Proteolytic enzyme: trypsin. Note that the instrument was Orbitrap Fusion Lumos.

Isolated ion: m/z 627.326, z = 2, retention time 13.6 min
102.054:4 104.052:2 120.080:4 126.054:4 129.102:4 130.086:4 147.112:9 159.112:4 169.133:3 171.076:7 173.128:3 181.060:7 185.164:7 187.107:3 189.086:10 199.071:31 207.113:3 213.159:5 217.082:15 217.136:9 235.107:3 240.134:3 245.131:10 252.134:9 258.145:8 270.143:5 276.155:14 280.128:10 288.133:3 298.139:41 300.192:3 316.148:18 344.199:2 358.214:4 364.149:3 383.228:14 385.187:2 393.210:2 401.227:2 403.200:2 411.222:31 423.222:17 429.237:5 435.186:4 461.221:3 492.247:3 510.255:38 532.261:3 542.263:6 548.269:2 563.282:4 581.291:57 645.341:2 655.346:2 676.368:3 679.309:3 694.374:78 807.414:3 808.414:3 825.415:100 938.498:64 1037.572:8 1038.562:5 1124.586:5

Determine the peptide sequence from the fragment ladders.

For precursor m/z 627.326 and charge 2+: neutral mass 1252.637 Da.

From the C-terminus, the y series, with water plus one proton (19.018) as its origin:
y1 147.112: +128.094 = K
y2 276.155: +129.043 = E
y3 423.222: +147.067 = F
y4 510.255: +87.033 = S
y5 581.291: +71.036 = A
y6 694.374: +113.083 = L/I
y7 825.415: +131.041 = M
y8 938.498: +113.083 = L/I
y9 1037.572: +99.074 = V
Last y ion to whole peptide (MH+): 216.07 = a gap that could be D + T, or E + S

Starting from a proton (1.007), the b series reads from the N-terminus:
b2 217.082: +216.075 = a gap that could be D + T, or E + S
b3 316.148: +99.066 = V
b4 429.237: +113.089 = L/I

What the steps support is (216.075 Da)VLMLASFEK; they leave the rest open. L is written for L/I.

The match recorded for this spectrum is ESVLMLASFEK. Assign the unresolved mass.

216.075: ES, 216.075 by calculation
Total: 1252.637 Da calculated, 1252.637 Da from the precursor.

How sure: 99%
Assigned peaks: a1 102.054, immonium M 104.052, immonium F 120.080, y1-H2O 129.102, y1-NH3 130.086, y1 147.112, internal-SV-CO 159.112, internal-VL-CO 185.164, internal-SV 187.107, a2 189.086, b2-H2O 199.071, internal-SF-CO 207.113, internal-VL 213.159, b2 217.082, internal-LM-CO 217.136, internal-SF 235.107, internal-LM 245.131, y2-H2O 258.145, y2 276.155, b3-H2O 298.139, internal-SVL 300.192, b3 316.148, internal-VLM 344.199, internal-LML 358.214, internal-SFE 364.149, internal-MLAS 403.200, b4-H2O 411.222, y3 423.222, b4 429.237, internal-ASFE 435.186, y4-H2O 492.247, y4 510.255, b5-H2O 542.263, y5-H2O 563.282, y5 581.291, b6-H2O 655.346, y6-H2O 676.368, y6 694.374, y7 825.415, y8 938.498, y9 1037.572